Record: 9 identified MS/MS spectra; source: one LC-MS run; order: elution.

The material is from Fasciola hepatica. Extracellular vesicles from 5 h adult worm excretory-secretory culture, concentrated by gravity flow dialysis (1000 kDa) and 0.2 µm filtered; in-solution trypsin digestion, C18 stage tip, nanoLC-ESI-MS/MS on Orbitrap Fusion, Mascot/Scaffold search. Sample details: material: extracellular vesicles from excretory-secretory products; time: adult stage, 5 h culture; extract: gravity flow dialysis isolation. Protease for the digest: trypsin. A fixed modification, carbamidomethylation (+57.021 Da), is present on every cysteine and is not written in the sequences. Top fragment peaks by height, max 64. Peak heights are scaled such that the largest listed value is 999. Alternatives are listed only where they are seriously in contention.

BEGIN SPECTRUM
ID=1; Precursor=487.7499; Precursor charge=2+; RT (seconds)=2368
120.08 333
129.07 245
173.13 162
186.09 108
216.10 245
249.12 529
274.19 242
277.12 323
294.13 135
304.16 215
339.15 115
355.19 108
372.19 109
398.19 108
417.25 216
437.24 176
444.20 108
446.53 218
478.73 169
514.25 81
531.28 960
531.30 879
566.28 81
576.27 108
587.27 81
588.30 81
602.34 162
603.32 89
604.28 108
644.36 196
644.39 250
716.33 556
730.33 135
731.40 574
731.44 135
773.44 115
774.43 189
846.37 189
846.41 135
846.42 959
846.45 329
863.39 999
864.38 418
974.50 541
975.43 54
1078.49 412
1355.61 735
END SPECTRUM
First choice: GADSINIER
Est. probability: 99%
Calculated mass: 973.4829 Da; From protein: Phospholipase DDHD1 (D915_005540, A0A4E0RY31); Precursor neutral mass: 973.485 Da
Peak assignments: 129.07: b2; 216.10: a3; 304.16: y2; 417.25: y3; 444.20: b5; 478.73: parent-H2O++; 514.25: y4-NH3; 531.28: y4; 644.36: y5; 731.40: y6; 846.42: y7

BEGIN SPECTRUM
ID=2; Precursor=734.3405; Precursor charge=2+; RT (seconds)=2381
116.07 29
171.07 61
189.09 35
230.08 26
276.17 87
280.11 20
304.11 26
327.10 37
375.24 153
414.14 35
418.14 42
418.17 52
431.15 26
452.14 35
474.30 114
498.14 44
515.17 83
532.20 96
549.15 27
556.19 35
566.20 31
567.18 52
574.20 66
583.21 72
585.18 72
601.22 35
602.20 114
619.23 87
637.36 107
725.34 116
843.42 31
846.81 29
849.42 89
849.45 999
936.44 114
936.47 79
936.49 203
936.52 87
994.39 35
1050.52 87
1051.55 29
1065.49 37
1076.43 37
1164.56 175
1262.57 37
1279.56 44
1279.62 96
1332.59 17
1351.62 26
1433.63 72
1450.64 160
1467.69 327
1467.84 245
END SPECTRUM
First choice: STDNNSPDYVVTR
Est. probability: 99%
Calculated mass: 1466.6638 Da; From protein: High affinity cationic amino acid transporter 1 (D915_001348, A0A4E0S2N8); Precursor neutral mass: 1466.666 Da
Peak assignments: 189.09: b2; 276.17: y2; 304.11: b3; 431.15: internal DNNS; 474.30: y4; 515.17: b5-NH3; 532.20: b5; 601.22: b6-H2O; 602.20: b6-NH3; 619.23: b6; 637.36: y5; 725.34: parent-H2O++; 849.45: y7; 936.49: y8; 994.39: b9; 1050.52: y9; 1076.43: b10-NH3; 1164.56: y10; 1262.57: y11-NH3; 1279.62: y11

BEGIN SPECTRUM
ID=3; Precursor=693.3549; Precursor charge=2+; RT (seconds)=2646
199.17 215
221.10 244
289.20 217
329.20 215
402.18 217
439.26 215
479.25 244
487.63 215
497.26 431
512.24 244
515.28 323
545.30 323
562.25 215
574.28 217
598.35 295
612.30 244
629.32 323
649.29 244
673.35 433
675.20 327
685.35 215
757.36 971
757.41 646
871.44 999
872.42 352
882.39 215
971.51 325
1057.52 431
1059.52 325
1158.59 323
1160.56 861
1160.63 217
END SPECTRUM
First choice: LNTSVNPDEAVAR
Est. probability: 90%
Calculated mass: 1384.6947 Da; From protein: Glucose-regulated (D915_000941, A0A2H1CUK6); Precursor neutral mass: 1384.695 Da
Peak assignments: 515.28: b5; 545.30: y5; 612.30: b6-NH3; 629.32: b6; 871.44: y8; 1057.52: y10; 1158.59: y11

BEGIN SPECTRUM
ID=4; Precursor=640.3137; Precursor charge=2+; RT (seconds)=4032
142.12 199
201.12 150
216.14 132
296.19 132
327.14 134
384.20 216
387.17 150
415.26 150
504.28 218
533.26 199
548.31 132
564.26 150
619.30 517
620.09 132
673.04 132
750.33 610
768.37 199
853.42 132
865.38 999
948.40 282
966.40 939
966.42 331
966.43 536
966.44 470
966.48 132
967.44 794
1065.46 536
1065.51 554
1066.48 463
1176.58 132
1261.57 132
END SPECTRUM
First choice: LTVTDMDSIER
Est. probability: 99%
Calculated mass: 1278.6126 Da; From protein: E1 ubiquitin-activating enzyme (D915_006677, A0A4E0R9W8); Precursor neutral mass: 1278.613 Da
Peak assignments: 296.19: b3-H2O; 504.28: y4; 619.30: y5; 750.33: y6; 865.38: y7; 948.40: y8-H2O; 966.42: y8; 1065.51: y9

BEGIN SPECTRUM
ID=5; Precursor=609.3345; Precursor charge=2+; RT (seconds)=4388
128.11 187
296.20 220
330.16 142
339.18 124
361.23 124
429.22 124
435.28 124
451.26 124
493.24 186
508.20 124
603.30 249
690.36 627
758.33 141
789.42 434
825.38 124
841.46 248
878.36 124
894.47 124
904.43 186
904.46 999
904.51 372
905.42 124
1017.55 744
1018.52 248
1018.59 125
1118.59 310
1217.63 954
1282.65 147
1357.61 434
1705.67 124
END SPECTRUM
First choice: VTIDVSDEVIK
Est. probability: 99%
Calculated mass: 1216.6551 Da; From protein: Uncharacterized protein (D915_004813, A0A4E0R725); Precursor neutral mass: 1216.654 Da
Peak assignments: 330.16: internal TID; 690.36: y6; 789.42: y7; 904.46: y8; 1017.55: y9; 1118.59: y10

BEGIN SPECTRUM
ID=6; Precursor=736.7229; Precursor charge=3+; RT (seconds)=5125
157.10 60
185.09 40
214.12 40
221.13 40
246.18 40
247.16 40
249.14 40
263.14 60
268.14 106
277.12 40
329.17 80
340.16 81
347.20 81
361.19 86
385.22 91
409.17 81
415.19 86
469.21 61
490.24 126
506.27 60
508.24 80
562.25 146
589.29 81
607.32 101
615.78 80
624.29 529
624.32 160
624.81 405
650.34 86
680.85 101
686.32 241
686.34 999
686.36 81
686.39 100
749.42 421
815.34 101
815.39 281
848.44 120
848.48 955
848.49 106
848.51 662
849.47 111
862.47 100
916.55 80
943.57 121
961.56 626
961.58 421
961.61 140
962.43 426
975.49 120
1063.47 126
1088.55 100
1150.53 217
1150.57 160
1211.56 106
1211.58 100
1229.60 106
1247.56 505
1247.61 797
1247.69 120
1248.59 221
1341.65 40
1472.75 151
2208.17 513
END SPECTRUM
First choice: LKTGSYVVIPSTFEPNQEAK
Est. probability: 90%
Calculated mass: 2207.1474 Da; From protein: Calpain-B (D915_000674, A0A4E0RJT9); Precursor neutral mass: 2207.147 Da
Peak assignments: 340.16: internal PNQ; 409.17: internal TGSY; 469.21: internal EPNQ; 562.25: internal PSTFE; 589.29: y5; 615.78: y11-NH3++; 624.29: y11++; 680.85: y12++; 686.34: y6; 749.42: b7; 815.39: y7; 848.49: b8; 943.57: b9-H2O; 961.58: b9; 975.49: y18-NH3++; 1150.53: y10; 1247.61: y11; 2208.17: parent

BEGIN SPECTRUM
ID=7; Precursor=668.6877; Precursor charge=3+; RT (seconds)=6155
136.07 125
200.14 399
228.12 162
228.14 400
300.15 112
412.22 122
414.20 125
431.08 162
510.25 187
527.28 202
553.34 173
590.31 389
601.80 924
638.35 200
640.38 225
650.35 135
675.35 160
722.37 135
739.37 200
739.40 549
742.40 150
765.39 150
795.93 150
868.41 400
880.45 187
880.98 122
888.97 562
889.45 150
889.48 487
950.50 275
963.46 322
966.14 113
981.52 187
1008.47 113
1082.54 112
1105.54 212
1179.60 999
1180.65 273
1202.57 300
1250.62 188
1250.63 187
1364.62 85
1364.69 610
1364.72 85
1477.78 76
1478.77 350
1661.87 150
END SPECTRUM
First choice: NLDALLNAPTIEGEQHLR
Est. probability: 99%
Calculated mass: 2003.0436 Da; From protein: Exocyst complex component 1 (D915_000514, A0A4E0RJX8); Precursor neutral mass: 2003.041 Da
Peak assignments: 200.14: a2; 228.14: b2; 414.20: b4; 510.25: b5-NH3; 527.28: b5; 590.31: y10++; 739.40: y13++; 795.93: y14++; 868.41: y7; 880.45: y16-NH3++; 888.97: y16++; 981.52: y8; 1179.60: y10; 1250.63: y11; 1364.69: y12; 1477.78: y13; 1661.87: y15

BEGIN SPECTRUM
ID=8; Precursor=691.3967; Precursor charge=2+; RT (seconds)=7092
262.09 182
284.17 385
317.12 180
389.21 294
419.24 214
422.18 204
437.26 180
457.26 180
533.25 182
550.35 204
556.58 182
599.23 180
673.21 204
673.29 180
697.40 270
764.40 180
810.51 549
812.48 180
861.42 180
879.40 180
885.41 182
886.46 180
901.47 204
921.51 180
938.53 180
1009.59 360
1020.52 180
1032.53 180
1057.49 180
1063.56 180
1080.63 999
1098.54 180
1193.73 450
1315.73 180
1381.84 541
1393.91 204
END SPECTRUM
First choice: STLAAQLFLVYR
Est. probability: 90%
Calculated mass: 1380.7765 Da; From protein: Exocyst complex component 8 (D915_004454, A0A4E0RUD2); Precursor neutral mass: 1380.779 Da
Peak assignments: 284.17: b3-H2O; 419.24: y3-H2O; 437.26: y3; 697.40: y5; 921.51: y7-NH3; 938.53: y7; 1009.59: y8; 1080.63: y9

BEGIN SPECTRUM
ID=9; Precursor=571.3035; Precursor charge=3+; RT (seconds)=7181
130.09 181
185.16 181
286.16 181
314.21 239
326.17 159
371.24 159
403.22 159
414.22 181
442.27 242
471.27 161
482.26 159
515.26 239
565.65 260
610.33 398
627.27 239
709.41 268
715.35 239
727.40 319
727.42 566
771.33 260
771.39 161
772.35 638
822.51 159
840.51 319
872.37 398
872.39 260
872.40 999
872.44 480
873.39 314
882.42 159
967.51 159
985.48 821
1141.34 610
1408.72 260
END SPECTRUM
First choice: VWQTLVLTGSYWMK
Est. probability: 90%
Calculated mass: 1710.8803 Da; Precursor neutral mass: 1710.889 Da
Peak assignments: 130.09: y1-NH3; 286.16: b2; 314.21: internal TLV; 414.22: b3; 442.27: internal QTLV; 515.26: b4; 610.33: b5-H2O; 709.41: b6-H2O; 727.42: b6; 822.51: b7-H2O; 840.51: b7; 872.40: y7; 985.48: y8; 1408.72: y12-H2O